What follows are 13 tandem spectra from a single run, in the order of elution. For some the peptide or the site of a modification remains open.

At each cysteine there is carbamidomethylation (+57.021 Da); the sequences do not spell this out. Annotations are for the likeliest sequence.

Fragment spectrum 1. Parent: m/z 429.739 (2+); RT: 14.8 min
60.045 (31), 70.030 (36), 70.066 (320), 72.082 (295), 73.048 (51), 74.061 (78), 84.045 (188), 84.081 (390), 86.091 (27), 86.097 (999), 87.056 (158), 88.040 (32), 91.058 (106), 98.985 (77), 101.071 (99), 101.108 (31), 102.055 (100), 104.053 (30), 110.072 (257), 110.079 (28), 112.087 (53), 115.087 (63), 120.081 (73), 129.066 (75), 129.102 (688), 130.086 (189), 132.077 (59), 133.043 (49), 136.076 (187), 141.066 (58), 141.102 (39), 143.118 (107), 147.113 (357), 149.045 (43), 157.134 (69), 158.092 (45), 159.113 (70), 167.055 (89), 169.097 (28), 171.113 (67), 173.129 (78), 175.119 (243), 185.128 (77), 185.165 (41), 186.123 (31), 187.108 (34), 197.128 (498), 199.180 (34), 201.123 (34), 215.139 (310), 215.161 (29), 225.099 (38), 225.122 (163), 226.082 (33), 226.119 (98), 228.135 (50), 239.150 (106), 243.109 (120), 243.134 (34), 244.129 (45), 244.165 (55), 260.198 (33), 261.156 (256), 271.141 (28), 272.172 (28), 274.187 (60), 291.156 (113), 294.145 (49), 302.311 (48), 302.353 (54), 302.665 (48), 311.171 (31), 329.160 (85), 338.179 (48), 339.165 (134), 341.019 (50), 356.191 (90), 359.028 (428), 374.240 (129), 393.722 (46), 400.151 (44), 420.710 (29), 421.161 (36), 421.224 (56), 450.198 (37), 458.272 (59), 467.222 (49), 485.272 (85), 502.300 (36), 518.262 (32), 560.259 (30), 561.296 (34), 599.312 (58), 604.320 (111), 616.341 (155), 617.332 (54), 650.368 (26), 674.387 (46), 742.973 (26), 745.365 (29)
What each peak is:
86.10: immonium L/I
129.10: y1-H2O
84.08: immonium K-NH3
147.11: y1
215.14: a2
261.16: y2
130.09: y1-NH3
84.05: immonium E-H2O
225.12: b2-H2O
87.06: immonium N
616.34: y5
339.17: b3-H2O
374.24: y3
102.06: a1
101.07: immonium Q
356.19: int LNQ
485.27: y4-NH3
599.31: y5-NH3
421.22: precursor-NH3^2+
467.22: b4-H2O
244.13: y2-NH3
502.30: y4
243.13: b2
101.11: immonium K
Possible identities:
* ELNQLNK - probable
Modified residues: none; Bond coverage: 5 of 6; Protein match: serine--tRNA ligase (QR46_0055, A0A132P0Q9); Precursor neutral mass: 857.463 Da

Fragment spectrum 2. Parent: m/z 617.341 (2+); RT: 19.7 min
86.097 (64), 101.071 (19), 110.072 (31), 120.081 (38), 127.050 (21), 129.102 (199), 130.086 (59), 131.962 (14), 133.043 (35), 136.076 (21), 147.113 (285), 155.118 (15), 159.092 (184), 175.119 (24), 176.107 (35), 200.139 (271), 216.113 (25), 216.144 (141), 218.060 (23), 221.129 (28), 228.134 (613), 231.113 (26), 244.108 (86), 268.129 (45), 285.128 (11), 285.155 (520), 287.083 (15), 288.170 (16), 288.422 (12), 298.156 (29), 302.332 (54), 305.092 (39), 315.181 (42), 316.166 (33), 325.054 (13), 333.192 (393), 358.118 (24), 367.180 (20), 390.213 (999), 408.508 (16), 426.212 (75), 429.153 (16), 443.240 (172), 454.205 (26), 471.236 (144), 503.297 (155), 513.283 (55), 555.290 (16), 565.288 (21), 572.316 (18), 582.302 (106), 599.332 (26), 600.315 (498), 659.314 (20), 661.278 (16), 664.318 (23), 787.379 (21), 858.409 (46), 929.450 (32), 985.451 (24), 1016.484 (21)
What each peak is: -
Possible identities: no reliable match
Precursor neutral mass: 1232.667 Da

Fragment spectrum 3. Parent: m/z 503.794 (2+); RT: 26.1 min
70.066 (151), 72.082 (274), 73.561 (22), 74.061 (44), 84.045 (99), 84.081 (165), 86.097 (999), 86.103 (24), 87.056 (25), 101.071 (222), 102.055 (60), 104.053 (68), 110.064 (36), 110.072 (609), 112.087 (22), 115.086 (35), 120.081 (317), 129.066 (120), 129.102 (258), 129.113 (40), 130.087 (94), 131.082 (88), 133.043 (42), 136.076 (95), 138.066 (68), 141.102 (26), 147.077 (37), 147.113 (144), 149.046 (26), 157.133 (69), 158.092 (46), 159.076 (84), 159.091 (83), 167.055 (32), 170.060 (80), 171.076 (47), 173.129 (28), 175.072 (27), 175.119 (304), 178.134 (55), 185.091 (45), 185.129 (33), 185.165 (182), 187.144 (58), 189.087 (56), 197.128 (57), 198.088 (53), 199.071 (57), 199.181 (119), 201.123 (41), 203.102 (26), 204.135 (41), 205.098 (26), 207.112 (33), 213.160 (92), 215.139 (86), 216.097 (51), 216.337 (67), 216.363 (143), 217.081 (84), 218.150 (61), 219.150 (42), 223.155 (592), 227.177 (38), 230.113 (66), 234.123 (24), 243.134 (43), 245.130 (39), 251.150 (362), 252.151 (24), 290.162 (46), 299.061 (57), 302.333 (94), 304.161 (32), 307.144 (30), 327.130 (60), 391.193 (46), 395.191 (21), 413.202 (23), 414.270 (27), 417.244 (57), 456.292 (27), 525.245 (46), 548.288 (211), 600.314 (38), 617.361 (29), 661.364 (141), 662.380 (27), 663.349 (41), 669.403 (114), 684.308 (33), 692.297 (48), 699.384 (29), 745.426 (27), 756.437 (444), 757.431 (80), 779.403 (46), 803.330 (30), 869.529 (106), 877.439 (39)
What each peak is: -
Possible identities: unassigned
Precursor neutral mass: 1005.573 Da

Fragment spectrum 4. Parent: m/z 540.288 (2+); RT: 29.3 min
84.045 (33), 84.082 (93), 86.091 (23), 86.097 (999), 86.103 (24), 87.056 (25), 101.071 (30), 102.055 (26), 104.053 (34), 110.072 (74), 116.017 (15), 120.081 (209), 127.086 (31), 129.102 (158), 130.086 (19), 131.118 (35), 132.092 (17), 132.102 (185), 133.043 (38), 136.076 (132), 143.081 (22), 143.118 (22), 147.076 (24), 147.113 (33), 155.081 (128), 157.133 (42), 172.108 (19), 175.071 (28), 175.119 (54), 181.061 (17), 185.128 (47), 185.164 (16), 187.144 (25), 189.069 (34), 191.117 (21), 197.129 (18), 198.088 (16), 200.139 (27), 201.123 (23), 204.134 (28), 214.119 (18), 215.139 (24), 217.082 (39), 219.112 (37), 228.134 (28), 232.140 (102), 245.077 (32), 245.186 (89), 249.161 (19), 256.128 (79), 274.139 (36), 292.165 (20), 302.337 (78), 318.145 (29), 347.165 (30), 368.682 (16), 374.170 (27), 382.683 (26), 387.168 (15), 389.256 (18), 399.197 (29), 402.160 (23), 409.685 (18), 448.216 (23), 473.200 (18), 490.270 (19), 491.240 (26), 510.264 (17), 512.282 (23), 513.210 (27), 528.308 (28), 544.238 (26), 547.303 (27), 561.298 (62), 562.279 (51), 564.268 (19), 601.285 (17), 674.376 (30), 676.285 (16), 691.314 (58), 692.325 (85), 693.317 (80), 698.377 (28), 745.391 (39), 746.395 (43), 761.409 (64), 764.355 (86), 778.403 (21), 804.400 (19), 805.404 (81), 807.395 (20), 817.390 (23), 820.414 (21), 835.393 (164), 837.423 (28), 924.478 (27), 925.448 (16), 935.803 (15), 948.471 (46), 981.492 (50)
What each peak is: -
Possible identities: no reliable match
Precursor neutral mass: 1078.561 Da
Part of the spectrum fits: SSVLEAVCGR (2+), giving b2 175.07, y1 175.12, y2 232.14, b3 274.14, y4 491.24, y5 562.28, y6 691.31, y7 804.40

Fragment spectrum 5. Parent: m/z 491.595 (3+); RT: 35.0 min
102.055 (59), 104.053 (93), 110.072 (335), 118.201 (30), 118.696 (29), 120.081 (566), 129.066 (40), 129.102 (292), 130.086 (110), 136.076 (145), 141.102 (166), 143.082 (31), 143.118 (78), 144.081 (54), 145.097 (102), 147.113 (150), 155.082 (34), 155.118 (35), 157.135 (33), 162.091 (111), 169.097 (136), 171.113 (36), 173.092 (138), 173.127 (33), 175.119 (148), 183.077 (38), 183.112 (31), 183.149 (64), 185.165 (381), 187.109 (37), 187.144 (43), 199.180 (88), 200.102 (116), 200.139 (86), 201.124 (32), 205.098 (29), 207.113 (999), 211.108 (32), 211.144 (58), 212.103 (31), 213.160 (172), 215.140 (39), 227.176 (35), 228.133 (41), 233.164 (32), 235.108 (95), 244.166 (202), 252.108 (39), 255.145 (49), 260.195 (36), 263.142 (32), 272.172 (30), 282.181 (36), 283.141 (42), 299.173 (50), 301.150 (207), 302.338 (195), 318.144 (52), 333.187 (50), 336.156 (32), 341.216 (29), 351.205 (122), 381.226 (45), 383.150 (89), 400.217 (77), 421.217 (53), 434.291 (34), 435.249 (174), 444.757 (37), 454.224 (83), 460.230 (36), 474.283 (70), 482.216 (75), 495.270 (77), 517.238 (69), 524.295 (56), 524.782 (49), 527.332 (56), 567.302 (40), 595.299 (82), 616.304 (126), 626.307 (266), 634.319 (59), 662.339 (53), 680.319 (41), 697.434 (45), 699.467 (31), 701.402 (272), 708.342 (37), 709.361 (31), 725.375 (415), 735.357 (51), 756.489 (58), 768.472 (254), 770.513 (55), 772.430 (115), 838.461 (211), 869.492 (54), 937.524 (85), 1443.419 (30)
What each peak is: -
Possible identities: unassigned
Precursor neutral mass: 1471.763 Da
Part of the spectrum fits: SFTAQVIVMNHPK (3+), giving y1 147.11, b2 235.11, y2 244.17, b3 336.16, y3 381.23, y4 495.27, y5 626.31, b6 634.32, y6 725.38, y7 838.46, y8 937.52

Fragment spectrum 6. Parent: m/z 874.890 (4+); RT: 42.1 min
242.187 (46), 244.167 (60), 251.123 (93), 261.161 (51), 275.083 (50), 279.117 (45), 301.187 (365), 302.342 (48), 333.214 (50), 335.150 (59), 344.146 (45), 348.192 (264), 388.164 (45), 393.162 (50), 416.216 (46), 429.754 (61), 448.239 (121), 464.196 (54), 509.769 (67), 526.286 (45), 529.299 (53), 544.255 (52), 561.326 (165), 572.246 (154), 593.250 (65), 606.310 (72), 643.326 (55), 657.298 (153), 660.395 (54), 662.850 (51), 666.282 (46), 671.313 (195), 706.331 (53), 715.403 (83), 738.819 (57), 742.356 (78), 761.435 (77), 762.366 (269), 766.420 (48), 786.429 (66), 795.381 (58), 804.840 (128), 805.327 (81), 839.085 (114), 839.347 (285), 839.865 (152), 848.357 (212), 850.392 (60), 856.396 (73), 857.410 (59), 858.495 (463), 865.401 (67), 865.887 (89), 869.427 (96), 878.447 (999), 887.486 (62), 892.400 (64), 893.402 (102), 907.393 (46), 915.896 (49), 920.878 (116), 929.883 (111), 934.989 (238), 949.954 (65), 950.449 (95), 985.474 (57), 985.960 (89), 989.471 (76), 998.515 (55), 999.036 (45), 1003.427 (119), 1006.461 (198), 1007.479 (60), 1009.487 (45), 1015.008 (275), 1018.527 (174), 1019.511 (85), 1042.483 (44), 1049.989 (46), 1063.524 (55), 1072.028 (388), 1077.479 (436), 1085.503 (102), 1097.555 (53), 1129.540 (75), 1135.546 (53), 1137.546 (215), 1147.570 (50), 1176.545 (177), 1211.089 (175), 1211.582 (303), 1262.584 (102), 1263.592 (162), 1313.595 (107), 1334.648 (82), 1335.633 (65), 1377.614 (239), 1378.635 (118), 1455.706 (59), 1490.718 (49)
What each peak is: -
Possible identities: none found
Precursor neutral mass: 3495.531 Da
Part of the spectrum fits: IFHGYHTDEGSSYNSYFIDDECPTVIDSVK (4+), giving b2 261.16, y3 333.21, y4 448.24, y5 561.33, y6 660.40, y8 858.50, y9 1018.53, y10 1147.57, y12 1377.61

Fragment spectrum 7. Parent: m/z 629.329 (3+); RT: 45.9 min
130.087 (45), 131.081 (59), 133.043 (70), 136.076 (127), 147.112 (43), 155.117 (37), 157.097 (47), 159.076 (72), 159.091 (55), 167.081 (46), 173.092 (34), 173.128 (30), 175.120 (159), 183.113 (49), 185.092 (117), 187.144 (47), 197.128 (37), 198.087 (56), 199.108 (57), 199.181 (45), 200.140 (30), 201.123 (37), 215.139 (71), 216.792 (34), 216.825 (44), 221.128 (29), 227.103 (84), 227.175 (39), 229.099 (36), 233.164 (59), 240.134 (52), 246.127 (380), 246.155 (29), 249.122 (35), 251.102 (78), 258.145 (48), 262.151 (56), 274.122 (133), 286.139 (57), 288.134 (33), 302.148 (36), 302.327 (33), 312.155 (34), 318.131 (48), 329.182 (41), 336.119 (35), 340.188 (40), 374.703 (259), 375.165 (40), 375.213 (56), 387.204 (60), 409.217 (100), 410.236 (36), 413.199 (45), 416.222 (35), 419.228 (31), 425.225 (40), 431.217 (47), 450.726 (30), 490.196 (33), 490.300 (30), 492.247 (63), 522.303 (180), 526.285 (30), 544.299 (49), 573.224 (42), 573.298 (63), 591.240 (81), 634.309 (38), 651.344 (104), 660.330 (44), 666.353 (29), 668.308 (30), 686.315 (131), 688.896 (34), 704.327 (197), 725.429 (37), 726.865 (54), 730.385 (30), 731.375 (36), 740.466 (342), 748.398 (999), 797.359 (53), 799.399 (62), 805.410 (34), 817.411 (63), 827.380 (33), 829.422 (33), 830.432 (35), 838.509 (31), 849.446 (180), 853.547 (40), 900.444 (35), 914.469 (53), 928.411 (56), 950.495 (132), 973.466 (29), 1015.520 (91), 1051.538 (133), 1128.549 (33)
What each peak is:
175.12: y1
133.04: immonium C(cam)
573.30: y5
262.15: y2
199.18: a2
660.33: y6
227.18: b2
725.43: b6
Possible identities:
* LLFHTIILDCSPVDSR - uncertain
Precursor neutral mass: 1884.965 Da

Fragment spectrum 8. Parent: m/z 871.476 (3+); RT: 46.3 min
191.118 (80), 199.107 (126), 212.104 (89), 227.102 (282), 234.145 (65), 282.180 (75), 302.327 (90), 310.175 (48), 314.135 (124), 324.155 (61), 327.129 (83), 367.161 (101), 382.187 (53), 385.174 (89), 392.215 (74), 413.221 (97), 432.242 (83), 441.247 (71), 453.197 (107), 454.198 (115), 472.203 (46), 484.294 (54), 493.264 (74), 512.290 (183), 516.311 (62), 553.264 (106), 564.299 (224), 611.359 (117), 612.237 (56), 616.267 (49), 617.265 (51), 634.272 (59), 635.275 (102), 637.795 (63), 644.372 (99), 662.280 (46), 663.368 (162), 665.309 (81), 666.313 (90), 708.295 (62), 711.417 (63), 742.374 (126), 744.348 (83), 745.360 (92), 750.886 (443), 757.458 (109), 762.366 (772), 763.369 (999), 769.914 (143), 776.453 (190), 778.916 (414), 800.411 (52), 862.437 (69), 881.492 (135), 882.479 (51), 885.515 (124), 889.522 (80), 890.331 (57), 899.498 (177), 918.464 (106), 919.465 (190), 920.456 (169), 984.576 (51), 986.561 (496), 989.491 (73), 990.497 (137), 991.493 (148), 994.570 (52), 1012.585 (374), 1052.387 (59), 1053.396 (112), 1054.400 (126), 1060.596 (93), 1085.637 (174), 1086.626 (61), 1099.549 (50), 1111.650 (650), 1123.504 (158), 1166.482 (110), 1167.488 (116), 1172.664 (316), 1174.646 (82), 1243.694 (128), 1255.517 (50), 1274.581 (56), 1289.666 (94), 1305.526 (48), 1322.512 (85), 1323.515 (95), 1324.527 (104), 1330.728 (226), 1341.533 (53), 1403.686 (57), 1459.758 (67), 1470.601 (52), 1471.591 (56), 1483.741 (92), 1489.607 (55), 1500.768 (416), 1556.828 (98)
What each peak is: -
Possible identities: unidentified
Precursor neutral mass: 2611.406 Da

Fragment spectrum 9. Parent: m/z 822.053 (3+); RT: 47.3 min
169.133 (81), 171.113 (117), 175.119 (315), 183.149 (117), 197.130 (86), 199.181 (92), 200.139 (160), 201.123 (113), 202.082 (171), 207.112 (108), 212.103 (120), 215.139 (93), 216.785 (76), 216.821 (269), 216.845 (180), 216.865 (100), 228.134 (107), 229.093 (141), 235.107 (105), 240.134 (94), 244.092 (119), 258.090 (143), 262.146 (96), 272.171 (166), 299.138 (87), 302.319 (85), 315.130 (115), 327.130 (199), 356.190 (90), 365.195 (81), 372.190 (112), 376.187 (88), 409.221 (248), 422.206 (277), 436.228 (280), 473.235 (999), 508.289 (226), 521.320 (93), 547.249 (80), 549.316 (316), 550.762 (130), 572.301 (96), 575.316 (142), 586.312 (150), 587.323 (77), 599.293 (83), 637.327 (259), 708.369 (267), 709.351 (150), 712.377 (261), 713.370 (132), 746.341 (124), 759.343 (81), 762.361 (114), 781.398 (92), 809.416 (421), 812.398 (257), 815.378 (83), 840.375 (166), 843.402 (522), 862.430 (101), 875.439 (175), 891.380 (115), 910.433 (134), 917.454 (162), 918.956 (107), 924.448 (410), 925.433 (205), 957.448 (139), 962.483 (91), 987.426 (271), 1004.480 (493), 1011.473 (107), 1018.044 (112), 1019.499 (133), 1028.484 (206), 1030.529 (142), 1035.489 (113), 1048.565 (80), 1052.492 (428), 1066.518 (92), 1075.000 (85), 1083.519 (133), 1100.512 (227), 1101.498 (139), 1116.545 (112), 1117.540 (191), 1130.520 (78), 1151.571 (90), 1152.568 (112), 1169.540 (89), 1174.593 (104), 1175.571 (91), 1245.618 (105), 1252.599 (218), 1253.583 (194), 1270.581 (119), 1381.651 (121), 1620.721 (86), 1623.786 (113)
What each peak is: -
Possible identities: not identified
Precursor neutral mass: 2463.137 Da

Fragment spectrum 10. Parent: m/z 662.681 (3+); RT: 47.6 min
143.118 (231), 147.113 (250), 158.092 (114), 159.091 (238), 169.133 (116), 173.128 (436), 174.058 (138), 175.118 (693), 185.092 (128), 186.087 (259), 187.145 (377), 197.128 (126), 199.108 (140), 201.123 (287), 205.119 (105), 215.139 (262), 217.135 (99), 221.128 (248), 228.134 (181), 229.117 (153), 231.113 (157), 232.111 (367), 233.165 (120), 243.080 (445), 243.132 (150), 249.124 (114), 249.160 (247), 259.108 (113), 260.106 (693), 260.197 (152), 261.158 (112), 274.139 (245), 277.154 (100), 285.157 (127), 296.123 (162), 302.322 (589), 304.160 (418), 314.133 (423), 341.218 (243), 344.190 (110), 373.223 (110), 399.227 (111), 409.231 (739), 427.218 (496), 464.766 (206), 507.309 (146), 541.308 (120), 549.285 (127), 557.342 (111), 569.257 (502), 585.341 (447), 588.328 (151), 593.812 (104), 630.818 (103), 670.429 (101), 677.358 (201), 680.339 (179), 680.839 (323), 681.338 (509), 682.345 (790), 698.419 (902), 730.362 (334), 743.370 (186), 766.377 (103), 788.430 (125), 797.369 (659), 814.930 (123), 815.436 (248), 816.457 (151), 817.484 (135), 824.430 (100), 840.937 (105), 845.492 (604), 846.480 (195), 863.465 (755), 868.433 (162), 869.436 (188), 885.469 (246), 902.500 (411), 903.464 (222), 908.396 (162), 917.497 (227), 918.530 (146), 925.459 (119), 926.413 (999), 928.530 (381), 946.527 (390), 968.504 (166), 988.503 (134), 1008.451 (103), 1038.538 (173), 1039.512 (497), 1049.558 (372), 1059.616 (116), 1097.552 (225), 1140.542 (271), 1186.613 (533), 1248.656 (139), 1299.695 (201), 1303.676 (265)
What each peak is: -
Possible identities: no reliable match
Precursor neutral mass: 1985.021 Da
Part of the spectrum fits: VRDTILFTLEDLCPHR (3+), giving y1 175.12, y3 409.23, y4 569.26, y5 682.35, b6 698.42, y6 797.37, b7 845.49, y7 926.41, b9 1059.62, y9 1140.54

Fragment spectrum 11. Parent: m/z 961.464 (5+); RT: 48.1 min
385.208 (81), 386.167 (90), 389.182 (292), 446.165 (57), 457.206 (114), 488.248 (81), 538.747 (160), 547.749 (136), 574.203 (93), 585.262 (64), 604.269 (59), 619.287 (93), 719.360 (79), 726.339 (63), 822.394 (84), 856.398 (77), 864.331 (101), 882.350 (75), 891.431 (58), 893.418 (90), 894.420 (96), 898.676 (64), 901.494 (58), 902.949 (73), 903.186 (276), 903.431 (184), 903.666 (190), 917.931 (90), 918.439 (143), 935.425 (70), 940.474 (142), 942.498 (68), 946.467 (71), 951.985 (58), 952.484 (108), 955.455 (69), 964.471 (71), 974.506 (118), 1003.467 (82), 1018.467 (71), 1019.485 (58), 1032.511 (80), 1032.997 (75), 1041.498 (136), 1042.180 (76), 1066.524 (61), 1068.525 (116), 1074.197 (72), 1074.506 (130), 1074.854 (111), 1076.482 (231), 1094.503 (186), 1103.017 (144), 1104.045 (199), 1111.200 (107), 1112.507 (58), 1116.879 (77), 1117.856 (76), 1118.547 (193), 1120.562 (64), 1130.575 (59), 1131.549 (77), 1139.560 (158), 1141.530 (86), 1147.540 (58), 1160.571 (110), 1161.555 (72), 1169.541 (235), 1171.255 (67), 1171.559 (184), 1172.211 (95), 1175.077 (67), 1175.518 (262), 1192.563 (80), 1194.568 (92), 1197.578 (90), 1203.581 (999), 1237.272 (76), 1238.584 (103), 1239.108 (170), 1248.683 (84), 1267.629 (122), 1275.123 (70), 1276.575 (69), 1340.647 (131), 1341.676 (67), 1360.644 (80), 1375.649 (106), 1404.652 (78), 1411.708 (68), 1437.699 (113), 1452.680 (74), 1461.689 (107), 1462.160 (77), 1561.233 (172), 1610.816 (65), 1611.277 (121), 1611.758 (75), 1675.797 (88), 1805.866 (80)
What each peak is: -
Possible identities: no reliable match
Precursor neutral mass: 4802.284 Da

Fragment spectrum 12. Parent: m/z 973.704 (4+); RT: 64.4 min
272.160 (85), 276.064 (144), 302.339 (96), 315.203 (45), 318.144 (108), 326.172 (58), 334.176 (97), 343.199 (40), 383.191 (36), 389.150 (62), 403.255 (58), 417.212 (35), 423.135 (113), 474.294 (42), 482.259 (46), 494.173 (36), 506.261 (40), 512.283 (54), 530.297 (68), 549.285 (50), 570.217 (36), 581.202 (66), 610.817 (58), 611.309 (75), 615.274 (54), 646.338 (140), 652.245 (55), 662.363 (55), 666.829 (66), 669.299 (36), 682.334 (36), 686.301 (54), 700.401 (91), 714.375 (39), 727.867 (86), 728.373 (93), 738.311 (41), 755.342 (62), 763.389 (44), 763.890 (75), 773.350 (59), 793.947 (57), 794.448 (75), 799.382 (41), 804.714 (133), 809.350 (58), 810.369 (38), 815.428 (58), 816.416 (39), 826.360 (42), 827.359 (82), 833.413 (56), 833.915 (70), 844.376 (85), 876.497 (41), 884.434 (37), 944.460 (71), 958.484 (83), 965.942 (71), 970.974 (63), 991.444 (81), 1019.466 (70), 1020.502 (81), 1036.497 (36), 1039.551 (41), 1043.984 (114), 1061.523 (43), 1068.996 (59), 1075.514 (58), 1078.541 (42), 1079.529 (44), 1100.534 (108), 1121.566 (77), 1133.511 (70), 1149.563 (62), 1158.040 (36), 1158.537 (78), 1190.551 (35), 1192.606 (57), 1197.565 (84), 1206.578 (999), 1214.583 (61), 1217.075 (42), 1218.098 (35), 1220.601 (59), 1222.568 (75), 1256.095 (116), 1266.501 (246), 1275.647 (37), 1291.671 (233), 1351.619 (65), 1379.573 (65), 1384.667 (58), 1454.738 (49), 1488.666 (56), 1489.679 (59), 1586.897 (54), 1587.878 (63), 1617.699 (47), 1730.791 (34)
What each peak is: -
Possible identities: unassigned
Precursor neutral mass: 3890.787 Da

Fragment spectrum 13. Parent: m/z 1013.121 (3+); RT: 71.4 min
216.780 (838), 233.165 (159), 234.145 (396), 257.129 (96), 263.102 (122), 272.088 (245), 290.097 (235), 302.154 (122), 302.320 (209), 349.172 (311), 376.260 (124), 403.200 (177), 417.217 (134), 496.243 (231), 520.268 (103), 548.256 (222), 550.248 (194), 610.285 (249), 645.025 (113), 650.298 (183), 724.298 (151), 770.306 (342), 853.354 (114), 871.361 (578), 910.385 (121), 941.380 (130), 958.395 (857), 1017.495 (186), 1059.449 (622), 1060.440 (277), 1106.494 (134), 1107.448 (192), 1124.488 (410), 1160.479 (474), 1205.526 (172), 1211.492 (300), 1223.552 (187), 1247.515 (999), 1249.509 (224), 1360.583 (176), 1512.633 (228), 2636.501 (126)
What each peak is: -
Possible identities: no peptide assigned
Precursor neutral mass: 3036.341 Da

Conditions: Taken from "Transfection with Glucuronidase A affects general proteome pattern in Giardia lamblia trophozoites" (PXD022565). Sample from Giardia duodenalis assemblage B. Sample details: strain: WBC6; material: trophozoites; genotype: wild type (untransfected); medium: modified TYI-S-33. The digest was prepared with trypsin. Precursors were fragmented using HCD; instrument: Q Exactive HF.